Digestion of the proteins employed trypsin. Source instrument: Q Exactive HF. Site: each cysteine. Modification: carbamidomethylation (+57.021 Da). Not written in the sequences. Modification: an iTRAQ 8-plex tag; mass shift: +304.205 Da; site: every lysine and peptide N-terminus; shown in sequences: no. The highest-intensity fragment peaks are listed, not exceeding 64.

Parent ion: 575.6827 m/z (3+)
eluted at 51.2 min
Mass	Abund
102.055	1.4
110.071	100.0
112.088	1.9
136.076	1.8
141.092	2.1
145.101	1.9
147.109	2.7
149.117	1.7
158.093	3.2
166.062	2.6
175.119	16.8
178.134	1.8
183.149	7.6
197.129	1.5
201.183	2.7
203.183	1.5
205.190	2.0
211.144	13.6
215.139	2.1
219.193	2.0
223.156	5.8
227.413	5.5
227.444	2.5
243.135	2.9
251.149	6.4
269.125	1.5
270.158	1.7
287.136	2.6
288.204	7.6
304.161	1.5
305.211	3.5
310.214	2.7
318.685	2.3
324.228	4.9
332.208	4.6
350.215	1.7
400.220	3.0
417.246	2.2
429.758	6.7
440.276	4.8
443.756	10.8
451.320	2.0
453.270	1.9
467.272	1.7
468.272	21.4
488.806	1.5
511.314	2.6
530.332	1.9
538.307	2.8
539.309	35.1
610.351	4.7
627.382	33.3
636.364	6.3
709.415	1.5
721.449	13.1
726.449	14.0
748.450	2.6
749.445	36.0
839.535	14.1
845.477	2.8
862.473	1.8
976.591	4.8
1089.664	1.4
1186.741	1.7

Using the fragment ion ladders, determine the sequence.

The precursor ion (m/z 575.6827, charge 3+) has a neutral mass of 1724.026 Da.

With water plus a proton (19.018) as the starting point, the y ladder from the C-terminus reads:
y1 175.119: +156.101 = R
y2 304.161: +129.042 = E
y3 417.246: +113.085 = L/I
y4 530.332: +113.086 = L/I
y5 627.382: +97.050 = P
y6 726.449: +99.067 = V
y7 839.535: +113.086 = L/I
y8 976.591: +137.056 = H
y9 1089.664: +113.073 = L/I
Interval from the last y ion to the full peptide (MH+): 635.37 = an unassigned stretch

b series, read from the N-terminus, starting from a proton (1.007):
b1 468.272: +467.265 = Y with the terminal +304.21
b2 539.309: +71.037 = A
b3 636.364: +97.055 = P
b4 749.445: +113.081 = L/I

With a calculated mass of 1724.029 Da, YAPLHLVPLIER is the matched peptide. The masses do not tell L from I, so that choice is not read from the ladders.

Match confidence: confident
Fragment matches: 175.119 y1, 304.161 y2, 417.246 y3, 530.332 y4, 627.382 y5, 726.449 y6, 839.535 y7, 976.591 y8, 488.806 y8²⁺, 1089.664 y9, 1186.741 y10, 468.272 b1, 539.309 b2, 636.364 b3, 749.445 b4, 443.756 b5²⁺, 158.093 y1-NH3, 287.136 y2-NH3, 400.220 y3-NH3, 610.351 y5-NH3, 709.415 y6-NH3, 440.276 a1, 511.314 a2, 721.449 a4, 183.149 internal-PL-CO, 197.129 internal-VP, 211.144 internal-PL, 215.139 internal-IE-CO, 223.156 internal-LH-CO, 243.135 internal-IE, 251.149 internal-LH, 310.214 internal-LVP, 324.228 internal-PLI, 453.270 internal-PLIE, 102.055 immonium E, 110.071 immonium H, 112.088 immonium R-NH3, 136.076 immonium Y, 305.211 whole tag